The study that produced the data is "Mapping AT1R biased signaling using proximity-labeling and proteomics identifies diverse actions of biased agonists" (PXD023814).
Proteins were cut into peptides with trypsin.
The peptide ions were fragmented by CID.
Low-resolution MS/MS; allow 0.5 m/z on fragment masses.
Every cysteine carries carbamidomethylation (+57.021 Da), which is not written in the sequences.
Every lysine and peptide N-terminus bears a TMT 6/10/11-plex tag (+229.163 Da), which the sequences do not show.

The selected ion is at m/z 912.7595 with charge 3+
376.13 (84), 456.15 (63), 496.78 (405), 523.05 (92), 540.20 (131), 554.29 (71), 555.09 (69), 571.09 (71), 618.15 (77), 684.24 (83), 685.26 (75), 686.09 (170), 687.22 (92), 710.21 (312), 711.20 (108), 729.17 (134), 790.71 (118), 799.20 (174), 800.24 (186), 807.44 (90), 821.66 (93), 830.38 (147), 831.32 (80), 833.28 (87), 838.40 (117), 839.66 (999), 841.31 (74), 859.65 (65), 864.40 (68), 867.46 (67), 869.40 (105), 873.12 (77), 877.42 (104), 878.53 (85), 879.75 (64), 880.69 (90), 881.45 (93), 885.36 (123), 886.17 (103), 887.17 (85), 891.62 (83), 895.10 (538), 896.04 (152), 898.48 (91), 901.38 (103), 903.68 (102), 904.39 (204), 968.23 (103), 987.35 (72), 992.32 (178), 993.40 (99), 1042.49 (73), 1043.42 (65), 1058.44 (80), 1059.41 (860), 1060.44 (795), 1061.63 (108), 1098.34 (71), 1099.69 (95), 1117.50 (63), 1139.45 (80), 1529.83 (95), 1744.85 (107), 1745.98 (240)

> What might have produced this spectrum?
EPLDDLFPNDEDDPGQGIQQQH (high)

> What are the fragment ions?
456.15: b2
496.78: y9^2+
523.05: y4-17
540.20: y4
554.29: y10^2+
684.24: b4
710.21: y6
711.20: y6 iso1
790.71: y14^2+
799.20: b5
830.38: y15-18^2+
838.40: y7
839.66: y15^2+
873.12: b13^2+
877.42: y8-18
895.10: y8
896.04: y8 iso1
992.32: y9
993.40: y9 iso1
1059.41: b7
1744.85: b13